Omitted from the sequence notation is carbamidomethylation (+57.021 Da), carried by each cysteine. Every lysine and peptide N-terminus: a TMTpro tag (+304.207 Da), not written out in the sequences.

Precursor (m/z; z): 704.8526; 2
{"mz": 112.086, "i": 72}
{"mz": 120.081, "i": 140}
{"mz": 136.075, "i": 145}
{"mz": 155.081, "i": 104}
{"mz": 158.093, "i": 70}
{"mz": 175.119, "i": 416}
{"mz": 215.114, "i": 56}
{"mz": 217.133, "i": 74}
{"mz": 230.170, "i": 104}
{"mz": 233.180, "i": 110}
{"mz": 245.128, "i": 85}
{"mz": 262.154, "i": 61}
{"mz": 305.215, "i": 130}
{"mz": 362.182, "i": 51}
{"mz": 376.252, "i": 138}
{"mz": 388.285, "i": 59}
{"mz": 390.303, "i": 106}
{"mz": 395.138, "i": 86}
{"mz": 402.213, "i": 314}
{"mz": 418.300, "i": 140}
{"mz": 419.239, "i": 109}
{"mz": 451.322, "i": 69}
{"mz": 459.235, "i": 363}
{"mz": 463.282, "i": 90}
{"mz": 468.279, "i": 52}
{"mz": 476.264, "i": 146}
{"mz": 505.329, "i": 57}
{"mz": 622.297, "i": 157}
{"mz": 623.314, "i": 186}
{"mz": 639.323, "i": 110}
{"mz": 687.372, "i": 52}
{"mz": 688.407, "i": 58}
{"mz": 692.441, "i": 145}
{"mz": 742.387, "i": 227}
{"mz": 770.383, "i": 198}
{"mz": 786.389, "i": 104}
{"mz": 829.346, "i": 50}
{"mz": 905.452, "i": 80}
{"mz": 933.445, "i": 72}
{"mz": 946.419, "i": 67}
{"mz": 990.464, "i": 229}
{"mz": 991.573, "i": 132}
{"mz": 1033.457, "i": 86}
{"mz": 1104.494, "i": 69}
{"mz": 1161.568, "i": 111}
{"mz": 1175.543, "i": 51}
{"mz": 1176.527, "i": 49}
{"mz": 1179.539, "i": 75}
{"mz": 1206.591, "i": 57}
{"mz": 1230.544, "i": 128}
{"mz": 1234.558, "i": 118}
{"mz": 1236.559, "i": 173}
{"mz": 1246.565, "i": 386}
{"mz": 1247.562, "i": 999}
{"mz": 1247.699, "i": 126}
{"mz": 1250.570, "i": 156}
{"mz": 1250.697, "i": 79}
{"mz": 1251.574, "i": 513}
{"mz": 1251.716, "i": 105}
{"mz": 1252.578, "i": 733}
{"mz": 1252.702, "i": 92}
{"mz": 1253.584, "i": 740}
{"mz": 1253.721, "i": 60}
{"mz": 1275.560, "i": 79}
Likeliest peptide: ASCFYGPFR
P(correct): 0.99
Competing matches: none found
Mods: only the fixed ones | Precursor mass error: -1.7 ppm | Explained intensity: 37% | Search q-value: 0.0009 | Protein: Delta-aminolevulinic acid dehydratase (ALAD, P13716) | Location: 201-209 | Protein's organism: Homo sapiens | Neutral mass: 1407.691 Da | Specificity: one end was not made by the enzyme | Stretches of unproven order: P7-F8
Peak assignments: imm R-NH3 = 112.086; imm F = 120.081; imm Y = 136.075; y1-NH3 = 158.093; y1 = 175.119; cleaved tag = 305.215; b1 = 376.252; internal SCF = 395.138; y3-NH3 = 402.213; y3 = 419.239; y4-NH3 = 459.235; b2 = 463.282; y4 = 476.264; y5-NH3 = 622.297; b3 = 623.314; y5 = 639.323; a4 = 742.387; b4 = 770.383; y6 = 786.389; a5 = 905.452; b5 = 933.445; y7 = 946.419; b6 = 990.464; y8 = 1033.457

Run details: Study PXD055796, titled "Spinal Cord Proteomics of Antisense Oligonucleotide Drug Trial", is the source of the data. The sample under study is from Homo sapiens. Recorded for this sample: run type: fraction series; material: spinal cord tissue; extract: high-pH reversed-phase peptide fraction; fraction: 05. The peptides come from proteins digested with trypsin. Recorded with HCD fragmentation (instrument: Orbitrap Astral).